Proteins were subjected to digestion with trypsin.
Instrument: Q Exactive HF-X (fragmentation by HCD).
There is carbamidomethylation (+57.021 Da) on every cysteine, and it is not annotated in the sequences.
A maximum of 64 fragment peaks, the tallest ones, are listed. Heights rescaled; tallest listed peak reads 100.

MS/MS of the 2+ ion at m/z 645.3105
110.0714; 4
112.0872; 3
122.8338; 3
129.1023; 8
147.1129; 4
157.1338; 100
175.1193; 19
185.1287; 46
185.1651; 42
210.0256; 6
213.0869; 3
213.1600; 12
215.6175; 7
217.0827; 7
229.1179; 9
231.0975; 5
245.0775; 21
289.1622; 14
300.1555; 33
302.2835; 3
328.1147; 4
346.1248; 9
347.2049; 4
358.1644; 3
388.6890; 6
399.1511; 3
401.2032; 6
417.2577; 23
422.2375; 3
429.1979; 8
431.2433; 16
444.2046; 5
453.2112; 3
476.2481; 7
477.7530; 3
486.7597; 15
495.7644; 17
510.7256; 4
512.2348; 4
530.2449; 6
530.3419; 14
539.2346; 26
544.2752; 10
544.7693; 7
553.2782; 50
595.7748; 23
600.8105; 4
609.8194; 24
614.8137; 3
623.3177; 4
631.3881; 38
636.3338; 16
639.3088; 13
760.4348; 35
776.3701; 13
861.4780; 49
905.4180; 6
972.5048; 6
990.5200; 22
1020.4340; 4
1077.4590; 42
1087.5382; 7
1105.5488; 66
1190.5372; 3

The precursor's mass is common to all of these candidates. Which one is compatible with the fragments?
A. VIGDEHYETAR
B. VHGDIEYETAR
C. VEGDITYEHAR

A, peptide VIGDEHYETAR. Matching the b and y ions to the spectrum gives 15 for A, 6 for B and 6 for C.

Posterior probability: 99%
Peak annotations:
175.1193: y1 +R
347.2049: y3 +TA
476.2481: y4 +E
639.3088: y5 +Y
776.3701: y6 +H
388.6890: y6^2
905.4180: y7 +E
453.2112: y7^2
1020.4340: y8 +D
510.7256: y8^2
1077.4590: y9 +G
539.2346: y9^2
1190.5372: y10 +I
595.7748: y10^2
213.1600: b2 +VI
444.2046: y7-H2O^2
185.1651: a2
110.0714: immonium H
112.0872: immonium R-NH3
Probable second peptide in the scan: ALDETETIKNR (2+), giving b2 185.1287, y2 289.1622, b3 300.1555, y3 417.2577, b4 429.1979, b5 530.2449, y4 530.3419, y5 631.3881, y6 760.4348, y7 861.4780, y8 990.5200, y9 1105.5488